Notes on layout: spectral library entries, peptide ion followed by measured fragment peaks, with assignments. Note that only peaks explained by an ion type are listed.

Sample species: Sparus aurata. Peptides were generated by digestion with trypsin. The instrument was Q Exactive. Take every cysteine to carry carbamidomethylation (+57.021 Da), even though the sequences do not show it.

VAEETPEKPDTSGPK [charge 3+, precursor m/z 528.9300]
  701.34 = 100 [y7+]
  743.35 = 98 [y14++]
  143.12 = 95 [a2+]
  1055.53 = 84 [y10+]
  129.10 = 70 [y1-H2O+]
  171.11 = 69 [b2+]
  707.83 = 59 [y13++]
  201.09 = 47 [internal-AE]
  578.79 = 44 [y11++]
  227.10 = 34 [internal-PE]
  355.19 = 29 [internal-PEK]
  173.09 = 26 [internal-AE-CO]
  829.43 = 25 [y8+]
  698.83 = 24 [y13-H2O++]
  489.26 = 22 [y5+]
  199.11 = 21 [internal-TP]
  259.09 = 20 [internal-EE]
  244.16 = 18 [y2+]
  231.09 = 17 [internal-ET]
  342.13 = 14 [internal-EET-H2O]
  643.81 = 14 [y12++ isotope]
  958.48 = 14 [y9+]
  643.31 = 14 [y12++]
  634.31 = 13 [y12-H2O++]
  130.08 = 12 [y1-NH3+]
  734.35 = 11 [y14-H2O++]
  213.08 = 11 [internal-PD]
  1156.58 = 11 [y11+]
  684.31 = 11 [y7-NH3+]
  330.13 = 11 [internal-AEE]
  301.18 = 11 [y3+]
  185.09 = 11 [internal-PD-CO]
  415.22 = 11 [y8++]
  431.17 = 10 [internal-AEET]
  147.11 = 10 [y1+]
  360.14 = 8 [internal-EET]
  155.08 = 7 [internal-GP]
Estimated probability: 99%

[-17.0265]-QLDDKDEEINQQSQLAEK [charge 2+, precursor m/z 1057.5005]
  1045.52 = 100 [y9+]
  698.30 = 95 [b6+]
  347.19 = 89 [y3+]
  956.38 = 72 [b8+]
  1158.60 = 72 [y10+]
  675.36 = 65 [y6+]
  147.11 = 63 [y1+]
  1069.46 = 62 [b9+]
  827.34 = 52 [b7+]
  1048.98 = 49 [parent-NH3++]
  1531.71 = 45 [y13+]
  803.42 = 43 [y7+]
  276.15 = 40 [y2+]
  931.48 = 39 [y8+]
  680.29 = 38 [b6-H2O+]
  258.14 = 36 [y2-H2O+]
  460.27 = 34 [y4+]
  1417.69 = 32 [y12+ isotope]
  1048.49 = 32 [parent-H2O++]
  1416.69 = 31 [y12+]
  1287.65 = 25 [y11+]
  1183.51 = 24 [b10+]
  359.15 = 22 [internal-DDK]
  884.41 = 21 [b15++]
  565.26 = 21 [b5-H2O+]
  914.45 = 20 [y8-NH3+]
  887.92 = 19 [y15++]
  938.37 = 17 [b8-H2O+]
  786.40 = 17 [y7-NH3+]
  216.10 = 17 [internal-QS]
  928.38 = 17 [a8+]
  1051.45 = 14 [b9-H2O+]
  243.11 = 13 [internal-NQ]
  329.18 = 13 [y3-H2O+]
Estimated probability: 99%

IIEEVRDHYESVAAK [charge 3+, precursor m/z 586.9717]
  199.18 = 100 [a2+]
  766.87 = 76 [y13++]
  147.11 = 55 [y1+]
  129.10 = 53 [y1-H2O+]
  200.14 = 50 [y2-H2O+]
  823.41 = 33 [y14++]
  218.15 = 31 [y2+]
  130.09 = 31 [y1-NH3+]
  289.19 = 25 [y3+]
  904.45 = 24 [y8+]
  227.17 = 22 [b2+]
  136.07 = 21 [immonium Y]
  758.36 = 15 [y13-NH3++]
  757.86 = 14 [y13-H2O++]
  475.28 = 13 [y5+]
  637.82 = 11 [y11++]
  702.34 = 10 [y12++]
  143.08 = 8 [internal-AA]
  329.18 = 8 [internal-SVAA]
  814.90 = 7 [y14-NH3++]
  686.33 = 7 [b11++]
  604.33 = 6 [y6+]
  201.12 = 6 [y2-NH3+]
  677.32 = 6 [b11-H2O++]
  452.73 = 6 [y8++]
  496.76 = 6 [b8++]
  814.40 = 6 [y14-H2O++]
  514.26 = 6 [internal-EEVR]
Estimated probability: 99%